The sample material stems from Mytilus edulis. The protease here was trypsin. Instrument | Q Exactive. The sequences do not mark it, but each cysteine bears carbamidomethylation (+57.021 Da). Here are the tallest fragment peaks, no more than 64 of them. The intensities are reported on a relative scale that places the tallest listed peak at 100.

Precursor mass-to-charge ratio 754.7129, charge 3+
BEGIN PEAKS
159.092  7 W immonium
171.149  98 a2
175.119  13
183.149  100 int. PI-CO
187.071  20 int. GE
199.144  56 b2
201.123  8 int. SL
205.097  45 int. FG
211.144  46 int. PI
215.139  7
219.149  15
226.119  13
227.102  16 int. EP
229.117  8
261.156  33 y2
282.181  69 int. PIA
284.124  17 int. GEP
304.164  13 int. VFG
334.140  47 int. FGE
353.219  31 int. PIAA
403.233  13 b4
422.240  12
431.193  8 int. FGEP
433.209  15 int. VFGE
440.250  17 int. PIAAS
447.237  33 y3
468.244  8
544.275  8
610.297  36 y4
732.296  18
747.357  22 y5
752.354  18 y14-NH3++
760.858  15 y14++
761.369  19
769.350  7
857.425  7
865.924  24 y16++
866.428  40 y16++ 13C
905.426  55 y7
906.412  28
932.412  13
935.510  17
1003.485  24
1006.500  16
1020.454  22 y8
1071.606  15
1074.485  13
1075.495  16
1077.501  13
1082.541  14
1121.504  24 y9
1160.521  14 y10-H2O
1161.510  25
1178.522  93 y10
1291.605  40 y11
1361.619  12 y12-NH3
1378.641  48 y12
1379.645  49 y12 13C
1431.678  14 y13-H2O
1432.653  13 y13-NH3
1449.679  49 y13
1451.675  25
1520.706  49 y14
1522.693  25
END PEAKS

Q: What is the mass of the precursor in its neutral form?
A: The calculation (m/z − 1.00728) × 3 returns 2261.117 Da.

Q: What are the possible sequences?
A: VVFGEPIAASLGTDGTHYWNK
Confidence: 0.99

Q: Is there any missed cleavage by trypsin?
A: It has none.

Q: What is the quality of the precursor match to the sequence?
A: m/z (calc) = 754.7112; error = +2.3 ppm.